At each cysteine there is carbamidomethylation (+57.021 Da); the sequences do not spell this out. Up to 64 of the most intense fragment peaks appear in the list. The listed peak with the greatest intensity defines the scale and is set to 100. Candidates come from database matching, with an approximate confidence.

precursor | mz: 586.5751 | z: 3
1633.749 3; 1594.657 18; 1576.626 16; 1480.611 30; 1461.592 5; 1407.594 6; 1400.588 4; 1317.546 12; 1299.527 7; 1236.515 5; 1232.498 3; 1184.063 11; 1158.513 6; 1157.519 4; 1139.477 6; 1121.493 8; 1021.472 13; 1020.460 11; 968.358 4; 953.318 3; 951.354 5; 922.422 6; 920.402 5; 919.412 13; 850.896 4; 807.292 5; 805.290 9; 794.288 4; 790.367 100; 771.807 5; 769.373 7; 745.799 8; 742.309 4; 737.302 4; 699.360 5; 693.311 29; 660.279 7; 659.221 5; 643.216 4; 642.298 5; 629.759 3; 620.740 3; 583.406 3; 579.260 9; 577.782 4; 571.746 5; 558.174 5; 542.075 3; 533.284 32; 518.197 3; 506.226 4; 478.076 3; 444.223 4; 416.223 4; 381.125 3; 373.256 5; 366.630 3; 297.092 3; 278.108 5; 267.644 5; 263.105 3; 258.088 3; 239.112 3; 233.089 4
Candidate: YNYCHTEPCCVVR
Chance of being right: 99%
PTMs: only the fixed ones
Molecular formula: C73H108N22O23S3
Monoisotopic mass: 1756.7120 Da
Error: -4.8 ppm
Bonds covered: 10 of 12
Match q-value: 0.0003
From protein: Beta-defensin 18 (Defb18, Q30KP5)
Position in protein: 57-69
Organism: Mus musculus
Peak assignments: 239.112: int HT | 258.088: int PC | 373.256: y3 | 533.284: y4 | 579.260: y9^2 | 693.311: y5 | 790.367: y6 | 919.412: y7 | 968.358: b7 | 1020.460: y8 | 1021.472: y8 iso1 | 1157.519: y9 | 1299.527: y10-18 | 1317.546: y10 | 1480.611: y11 | 1576.626: y12-18 | 1594.657: y12

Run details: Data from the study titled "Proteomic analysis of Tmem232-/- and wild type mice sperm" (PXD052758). Source species: Mus musculus. Conditions of this sample: material: sperm from caudal epididymis; time: 8 weeks old; multiplexed genotypes: Tmem232 knockout and wild type. The protease used was trypsin. Measured on timsTOF Pro. Processing: isotope clusters collapsed and converted to charge 1; other peaks left as measured.